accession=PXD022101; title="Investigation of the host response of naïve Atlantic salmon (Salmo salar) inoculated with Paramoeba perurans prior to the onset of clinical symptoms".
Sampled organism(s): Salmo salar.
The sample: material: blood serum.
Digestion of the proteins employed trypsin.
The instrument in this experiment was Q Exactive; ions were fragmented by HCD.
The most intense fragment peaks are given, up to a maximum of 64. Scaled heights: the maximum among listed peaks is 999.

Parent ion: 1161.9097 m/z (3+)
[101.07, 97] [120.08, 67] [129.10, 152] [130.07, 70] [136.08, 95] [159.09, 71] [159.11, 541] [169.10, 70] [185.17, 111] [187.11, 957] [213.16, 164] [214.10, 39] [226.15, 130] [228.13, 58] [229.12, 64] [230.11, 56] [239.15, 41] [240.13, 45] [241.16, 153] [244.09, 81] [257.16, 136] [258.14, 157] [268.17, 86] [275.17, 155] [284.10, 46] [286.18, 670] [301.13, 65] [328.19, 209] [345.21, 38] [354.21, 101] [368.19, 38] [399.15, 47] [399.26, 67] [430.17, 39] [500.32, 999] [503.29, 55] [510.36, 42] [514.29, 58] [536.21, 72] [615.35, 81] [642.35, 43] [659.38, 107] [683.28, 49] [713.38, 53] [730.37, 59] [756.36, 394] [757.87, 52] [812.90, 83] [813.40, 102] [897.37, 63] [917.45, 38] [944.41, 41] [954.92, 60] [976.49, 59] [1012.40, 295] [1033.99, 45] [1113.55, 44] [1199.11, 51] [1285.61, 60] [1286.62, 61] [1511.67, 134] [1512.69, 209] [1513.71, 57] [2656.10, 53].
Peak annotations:
y2 +QK	275.17
y4 +PK	500.32
y5 +D	615.35
y6 +D	730.37
y8 +FV	976.49
y9 +H	1113.55
y11 +GD	1285.61
y13++ +PE	756.36
y14++ +I	812.90
b2 +SV	187.11
b3 +V	286.18
b4 +L	399.26
b5 +D	514.29
b6 +Q	642.35
b7 +A	713.38
y1-H2O	129.10
y2-H2O	257.16
y2-NH3	258.14
b2-H2O	169.10
b3-H2O	268.17
a2	159.11
VL-CO internal	185.17
VL internal	213.16
PK internal	226.15
LD internal	229.12
TQ internal	230.11
DQ internal	244.09
VLD internal	328.19
PKQ internal	354.21
PEGD internal	399.15
PEGDH internal	536.21
PEGDHF internal	683.28
immonium Q	101.07
immonium F	120.08
y14++ isotope	813.40
Match: SVVLDQANNFQAMTQLVIPEGDHFVDDPKQK (99%)
Modifications: none
Formula: C153H239N41O50S
Matched intensity: 74%
Cleavages seen: 15 of 30
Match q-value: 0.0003
Residues the ladder does not order: S1-V2, N8-V17, P19-E20, G21-D22, F24-V25, P28-K29, Q30-K31